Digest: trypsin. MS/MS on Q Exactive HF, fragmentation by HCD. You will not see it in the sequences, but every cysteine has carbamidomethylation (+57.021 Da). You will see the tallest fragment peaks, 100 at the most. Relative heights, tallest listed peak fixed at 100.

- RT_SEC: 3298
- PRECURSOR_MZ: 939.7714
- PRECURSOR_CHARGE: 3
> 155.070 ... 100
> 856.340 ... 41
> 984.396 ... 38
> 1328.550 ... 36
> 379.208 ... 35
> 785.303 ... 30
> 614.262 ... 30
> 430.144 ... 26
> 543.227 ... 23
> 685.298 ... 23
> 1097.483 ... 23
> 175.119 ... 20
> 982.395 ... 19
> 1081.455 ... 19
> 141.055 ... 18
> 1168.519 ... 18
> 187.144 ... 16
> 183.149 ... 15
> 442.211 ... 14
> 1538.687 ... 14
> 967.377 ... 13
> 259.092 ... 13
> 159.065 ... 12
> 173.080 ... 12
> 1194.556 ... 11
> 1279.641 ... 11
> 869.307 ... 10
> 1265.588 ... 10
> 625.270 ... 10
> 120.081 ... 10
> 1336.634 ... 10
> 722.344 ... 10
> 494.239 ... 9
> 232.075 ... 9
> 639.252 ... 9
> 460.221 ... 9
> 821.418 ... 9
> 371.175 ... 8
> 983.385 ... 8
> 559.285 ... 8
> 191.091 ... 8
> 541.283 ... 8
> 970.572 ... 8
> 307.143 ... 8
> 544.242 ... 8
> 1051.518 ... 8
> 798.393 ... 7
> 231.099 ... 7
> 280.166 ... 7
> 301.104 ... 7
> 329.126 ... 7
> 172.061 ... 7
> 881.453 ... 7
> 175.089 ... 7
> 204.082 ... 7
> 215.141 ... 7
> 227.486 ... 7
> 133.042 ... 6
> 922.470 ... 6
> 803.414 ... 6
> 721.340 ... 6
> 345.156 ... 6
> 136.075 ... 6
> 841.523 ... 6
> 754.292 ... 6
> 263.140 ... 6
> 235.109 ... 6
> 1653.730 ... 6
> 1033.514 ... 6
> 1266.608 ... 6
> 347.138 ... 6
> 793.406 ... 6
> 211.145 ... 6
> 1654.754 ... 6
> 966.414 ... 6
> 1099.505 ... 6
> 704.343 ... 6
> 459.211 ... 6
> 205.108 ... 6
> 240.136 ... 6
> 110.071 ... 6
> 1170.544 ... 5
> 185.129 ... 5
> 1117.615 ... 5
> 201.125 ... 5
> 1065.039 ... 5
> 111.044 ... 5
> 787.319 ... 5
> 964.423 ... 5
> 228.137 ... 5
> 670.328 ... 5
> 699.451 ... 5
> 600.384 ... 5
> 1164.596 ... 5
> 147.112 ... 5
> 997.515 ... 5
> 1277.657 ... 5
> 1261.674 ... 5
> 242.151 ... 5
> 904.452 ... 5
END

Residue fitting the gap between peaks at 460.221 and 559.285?
The peaks are 99.064 apart, matching valine (V) with residue mass 99.068.

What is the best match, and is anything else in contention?
AMGSIVYVTEIDPICALQACMDGFR
ID confidence: 0.99

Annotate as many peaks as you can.
y1+ 175.119, y3+ 379.208, y4+ 494.239, y5+ 625.270, y6+ 785.303, y7+ 856.340, y8+ 984.396, y9+ 1097.483, y10+ 1168.519, y11+ 1328.550, y13+ 1538.687, y14+ 1653.730, b4+ 347.138, b5+ 460.221, b6+ 559.285, b7+ 722.344, b8+ 821.418, b9+ 922.470, b10+ 1051.518, b11+ 1164.596, y8-NH3+ 967.377, y20-H2O++ 1170.544, b4-H2O+ 329.126, b5-H2O+ 442.211, b6-H2O+ 541.283, b7-H2O+ 704.343, b8-H2O+ 803.414, b9-H2O+ 904.452, b10-H2O+ 1033.514, a2+ 175.089, int(ICA) 345.156, int(PIC) 371.175, int(TEID) 459.211, immonium F 120.081, immonium C(cam) 133.042, immonium Y 136.075